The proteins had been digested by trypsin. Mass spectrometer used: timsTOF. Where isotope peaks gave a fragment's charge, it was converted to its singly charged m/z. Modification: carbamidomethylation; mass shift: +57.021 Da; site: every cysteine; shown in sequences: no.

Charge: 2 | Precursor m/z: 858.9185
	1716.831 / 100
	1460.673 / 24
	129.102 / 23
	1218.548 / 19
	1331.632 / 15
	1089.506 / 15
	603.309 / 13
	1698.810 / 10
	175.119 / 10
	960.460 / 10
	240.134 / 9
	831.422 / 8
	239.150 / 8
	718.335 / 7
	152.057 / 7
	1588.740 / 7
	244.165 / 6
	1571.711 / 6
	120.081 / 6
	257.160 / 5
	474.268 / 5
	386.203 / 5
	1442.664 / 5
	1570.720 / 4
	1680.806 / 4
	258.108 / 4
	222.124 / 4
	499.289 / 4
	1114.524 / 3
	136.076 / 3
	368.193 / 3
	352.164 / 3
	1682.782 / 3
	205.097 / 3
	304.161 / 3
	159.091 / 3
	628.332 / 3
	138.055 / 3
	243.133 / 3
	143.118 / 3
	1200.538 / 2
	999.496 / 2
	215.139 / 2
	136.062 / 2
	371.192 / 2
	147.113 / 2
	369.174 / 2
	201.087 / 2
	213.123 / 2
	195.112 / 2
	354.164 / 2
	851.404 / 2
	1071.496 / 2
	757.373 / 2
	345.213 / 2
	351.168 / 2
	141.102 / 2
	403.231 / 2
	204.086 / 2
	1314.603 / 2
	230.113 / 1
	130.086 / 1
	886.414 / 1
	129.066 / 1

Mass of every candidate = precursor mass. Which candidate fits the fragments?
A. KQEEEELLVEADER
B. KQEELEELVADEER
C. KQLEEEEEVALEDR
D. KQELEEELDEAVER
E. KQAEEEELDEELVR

Answer: D

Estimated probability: 0.99
Fragment assignments:
y1 175.119
int. EA 201.087
int. EL-CO 215.139
int. QE-CO 230.113
b2-H2O 239.150
b2-NH3 240.134
int. EL 243.133
b2 257.160
int. QE 258.108
y2 304.161
b3-H2O 368.193
b3-NH3 369.174
int. QEL 371.192
b3 386.203
y3 403.231
y4 474.268
b4 499.289
y5 603.309
b5 628.332
y6 718.335
b6 757.373
y7 831.422
b7 886.414
y8 960.460
b8 999.496
y9-H2O 1071.496
y9 1089.506
b9 1114.524
y10-H2O 1200.538
y10 1218.548
b11 1314.603
y11 1331.632
y12-H2O 1442.664
y12 1460.673
y13-H2O 1570.720
y13-NH3 1571.711
y13 1588.740
parent 1716.831